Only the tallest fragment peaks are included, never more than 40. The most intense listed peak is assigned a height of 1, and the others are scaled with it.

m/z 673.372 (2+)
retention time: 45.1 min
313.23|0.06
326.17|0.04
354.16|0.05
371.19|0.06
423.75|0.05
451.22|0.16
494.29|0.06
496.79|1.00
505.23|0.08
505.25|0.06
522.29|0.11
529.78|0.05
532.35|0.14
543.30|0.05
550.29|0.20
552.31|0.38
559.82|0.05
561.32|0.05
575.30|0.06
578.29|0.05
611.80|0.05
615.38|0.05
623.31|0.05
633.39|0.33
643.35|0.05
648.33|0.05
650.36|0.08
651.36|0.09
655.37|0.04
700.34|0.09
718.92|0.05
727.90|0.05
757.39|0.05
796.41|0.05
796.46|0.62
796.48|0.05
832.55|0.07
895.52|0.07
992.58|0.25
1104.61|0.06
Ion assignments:
ion	m/z
y5	532.35
y6 +T	633.39
y7 +Y	796.46
y8 +V	895.52
y9 +P	992.58
y9++	496.79
y10++ +E	561.32
b3 +(pyro)-QLE	354.16
b4 +P	451.22
b5 +V	550.29
y6-H2O	615.38
y10-NH3	1104.61
y10-H2O++	552.31
a3	326.17
a5	522.29
Leading candidate: (pyro)-QLEPVYTSLGKK [99%]
Modifications: cyclisation to pyroglutamate on the N-terminus
Monoisotopic mass: 1344.7289 Da
Explained intensity: 71%
Cleavages seen: 6 of 11
Neutral mass: 1344.729 Da
Order not shown by the fragments: Q1-L2, S8-K12

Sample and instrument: The material is from Bos taurus. Sample conditions: material: feces; setting: rewilded free-ranging herd, forest and coastal foraging; extract: microbial cell protein, in-gel tryptic digest. The proteins underwent trypsin digestion. The experiment used timsTOF Pro as its mass spectrometer.